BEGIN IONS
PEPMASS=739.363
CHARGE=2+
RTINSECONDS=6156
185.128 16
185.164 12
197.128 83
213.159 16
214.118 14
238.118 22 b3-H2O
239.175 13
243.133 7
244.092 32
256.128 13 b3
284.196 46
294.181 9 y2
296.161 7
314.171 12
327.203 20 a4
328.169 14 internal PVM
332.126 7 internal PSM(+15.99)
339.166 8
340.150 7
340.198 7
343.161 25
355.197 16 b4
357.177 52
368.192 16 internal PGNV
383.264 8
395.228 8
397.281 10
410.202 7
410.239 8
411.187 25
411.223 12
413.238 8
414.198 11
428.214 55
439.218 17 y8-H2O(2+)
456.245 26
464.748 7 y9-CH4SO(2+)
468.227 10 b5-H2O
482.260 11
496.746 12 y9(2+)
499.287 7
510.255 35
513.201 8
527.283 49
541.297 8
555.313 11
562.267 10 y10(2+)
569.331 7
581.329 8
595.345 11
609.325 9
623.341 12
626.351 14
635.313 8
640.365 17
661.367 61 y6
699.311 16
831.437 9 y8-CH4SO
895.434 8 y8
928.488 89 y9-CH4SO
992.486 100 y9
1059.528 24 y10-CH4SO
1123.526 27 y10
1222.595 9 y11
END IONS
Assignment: GTPVMPSM(+15.99)PGNVFK 90%
Intensity explained: 39%; Cleavages seen: 6 of 13; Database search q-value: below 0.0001; Protein match: Oxaloacetate decarboxylase, alpha subunit (oadA, Q8KE56); Residues: 558-571; Organism: Chlorobaculum tepidum; Observed mass: 1476.711 Da

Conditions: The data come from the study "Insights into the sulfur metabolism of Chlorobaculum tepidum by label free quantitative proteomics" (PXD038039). The origin of the sample is Chlorobaculum tepidum TLS. Recorded for this sample: material: whole cell lysate; time: 40 hours post incubation. The protease here was trypsin. Dissociation method: HCD.